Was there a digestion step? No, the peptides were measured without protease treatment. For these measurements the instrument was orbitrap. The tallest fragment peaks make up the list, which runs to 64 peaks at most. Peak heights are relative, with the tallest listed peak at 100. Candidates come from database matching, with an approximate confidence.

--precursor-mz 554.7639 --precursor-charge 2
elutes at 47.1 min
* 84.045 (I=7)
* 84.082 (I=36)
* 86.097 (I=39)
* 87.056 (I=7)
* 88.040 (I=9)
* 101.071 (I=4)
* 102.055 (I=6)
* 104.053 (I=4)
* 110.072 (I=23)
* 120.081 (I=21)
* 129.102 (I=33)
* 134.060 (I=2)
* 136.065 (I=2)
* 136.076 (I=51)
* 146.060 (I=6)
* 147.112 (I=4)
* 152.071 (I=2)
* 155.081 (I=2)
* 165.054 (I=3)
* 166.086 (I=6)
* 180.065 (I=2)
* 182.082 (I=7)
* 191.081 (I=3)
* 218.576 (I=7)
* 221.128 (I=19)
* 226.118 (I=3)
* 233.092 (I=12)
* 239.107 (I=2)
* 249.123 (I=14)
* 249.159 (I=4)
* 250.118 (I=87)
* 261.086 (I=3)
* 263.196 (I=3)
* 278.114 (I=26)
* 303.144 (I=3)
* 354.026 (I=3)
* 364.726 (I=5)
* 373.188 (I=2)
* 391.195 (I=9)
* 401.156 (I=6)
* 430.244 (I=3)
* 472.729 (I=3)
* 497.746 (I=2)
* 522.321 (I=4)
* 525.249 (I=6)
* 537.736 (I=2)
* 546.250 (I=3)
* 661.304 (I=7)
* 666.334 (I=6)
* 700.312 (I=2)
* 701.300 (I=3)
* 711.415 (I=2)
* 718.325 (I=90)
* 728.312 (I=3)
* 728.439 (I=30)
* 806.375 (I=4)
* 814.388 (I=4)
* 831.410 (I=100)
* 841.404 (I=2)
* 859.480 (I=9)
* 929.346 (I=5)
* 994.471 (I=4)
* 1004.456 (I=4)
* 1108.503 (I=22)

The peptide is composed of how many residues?
Peptide length = 9 residues.

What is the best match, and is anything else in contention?
NYLGSRDHF
Probability correct: 99%

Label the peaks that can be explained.
imm L/I at 86.097; a(1) at 87.056; imm D at 88.040; imm H at 110.072; imm F at 120.081; imm Y at 136.076; y(1) at 166.086; a(2) at 250.118; b(2)-NH3 at 261.086; b(2) at 278.114; y(2) at 303.144; b(3)-H2O at 373.188; b(3) at 391.195; prec-NH3²⁺ at 546.250; y(5) at 661.304; y(6)-H2O at 700.312; y(6)-NH3 at 701.300; y(6) at 718.325; b(7) at 806.375; y(7)-NH3 at 814.388; y(7) at 831.410; y(8) at 994.471

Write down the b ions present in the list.
b2, b3 and b7.

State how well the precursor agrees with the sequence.
From the calculated m/z, 554.7622, an error of +3.1 ppm follows.